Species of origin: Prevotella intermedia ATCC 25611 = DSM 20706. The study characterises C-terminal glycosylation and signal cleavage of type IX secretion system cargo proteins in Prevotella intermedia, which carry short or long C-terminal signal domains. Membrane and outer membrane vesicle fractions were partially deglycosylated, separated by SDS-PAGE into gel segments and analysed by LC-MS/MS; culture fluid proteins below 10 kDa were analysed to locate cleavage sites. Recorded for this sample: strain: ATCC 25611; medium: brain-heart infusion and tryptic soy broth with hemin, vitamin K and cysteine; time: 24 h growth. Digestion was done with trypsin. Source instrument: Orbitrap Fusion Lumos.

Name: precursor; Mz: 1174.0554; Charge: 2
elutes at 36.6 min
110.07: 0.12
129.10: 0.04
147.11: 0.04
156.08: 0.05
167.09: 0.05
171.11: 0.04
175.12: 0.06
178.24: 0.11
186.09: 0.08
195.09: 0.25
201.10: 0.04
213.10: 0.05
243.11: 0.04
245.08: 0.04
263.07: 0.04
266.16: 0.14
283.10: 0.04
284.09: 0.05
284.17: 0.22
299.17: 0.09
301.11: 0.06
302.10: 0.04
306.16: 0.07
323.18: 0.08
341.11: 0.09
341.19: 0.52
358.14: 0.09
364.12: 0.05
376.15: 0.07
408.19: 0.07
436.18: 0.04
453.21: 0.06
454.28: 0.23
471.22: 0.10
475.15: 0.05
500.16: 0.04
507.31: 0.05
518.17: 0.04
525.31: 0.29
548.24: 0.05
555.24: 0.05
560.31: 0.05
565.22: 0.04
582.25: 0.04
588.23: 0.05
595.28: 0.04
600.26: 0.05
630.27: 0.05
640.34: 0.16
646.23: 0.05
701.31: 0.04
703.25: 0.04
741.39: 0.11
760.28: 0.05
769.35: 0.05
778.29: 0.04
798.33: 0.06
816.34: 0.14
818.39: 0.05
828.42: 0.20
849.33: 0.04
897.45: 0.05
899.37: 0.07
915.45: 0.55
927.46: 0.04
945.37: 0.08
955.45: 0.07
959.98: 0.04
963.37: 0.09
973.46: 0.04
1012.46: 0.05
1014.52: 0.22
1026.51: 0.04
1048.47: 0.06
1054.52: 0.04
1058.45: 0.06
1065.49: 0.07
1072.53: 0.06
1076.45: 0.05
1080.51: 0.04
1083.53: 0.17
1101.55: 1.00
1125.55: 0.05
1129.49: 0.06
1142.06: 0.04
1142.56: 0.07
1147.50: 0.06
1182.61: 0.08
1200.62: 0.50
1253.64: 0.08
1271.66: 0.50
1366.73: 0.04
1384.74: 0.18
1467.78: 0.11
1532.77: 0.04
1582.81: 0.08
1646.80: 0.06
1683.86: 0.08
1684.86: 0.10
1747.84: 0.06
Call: LGQGDETDM(ox)LAVSVSSTDAIGHK
Estimated confidence: firm, 99%
Also possible: -
Mods: oxidation on M9; Calculated monoisotopic mass: 2346.1009 Da; Precursor error: -2.0 ppm; Cleavages seen: 20 of 22; Neutral mass: 2346.096 Da
Peaks accounted for: y1 (147.11); y2 (284.17); y3 (341.19); y4 (454.28); y5 (525.31); y6 (640.34); y7 (741.39); y8 (828.42); y9 (915.45); y10 (1014.52); y11 (1101.55); y12 (1200.62); y13 (1271.66); y14 (1384.74); y16 (1646.80); y17 (1747.84); b2 (171.11); b3 (299.17); b5 (471.22); b6 (600.26); b7 (701.31); b8 (816.34); b9 (963.37); b10 (1076.45); b11 (1147.50); y1-H2O (129.10); y2-H2O (266.16); y3-H2O (323.18); y9-H2O (897.45); y12-H2O (1182.61); y13-H2O (1253.64); y14-H2O (1366.73); y15-CH4SO (1467.78); y16-CH4SO (1582.81); y17-CH4SO (1683.86); b5-H2O (453.21); b6-H2O (582.25); b8-H2O (798.33); b9-CH4SO (899.37); b9-H2O (945.37); b10-CH4SO (1012.46); b10-H2O (1058.45); b11-H2O (1129.49); a10 (1048.47); precursor-CH4SO 2+ (1142.06); GH-CO internal (167.09); GQ internal (186.09); GH internal (195.09); GQG internal (243.11); DE internal (245.08); DM(ox) internal (263.07); GDE-H2O internal (284.09); QGD internal (301.11); GDE internal (302.10); GQGD internal (358.14); TDM(ox) internal (364.12); DM(ox)L internal (376.15); imm. H (110.07); precursor-CH4SO 2+ 13C (1142.56); y17-CH4SO 13C (1684.86)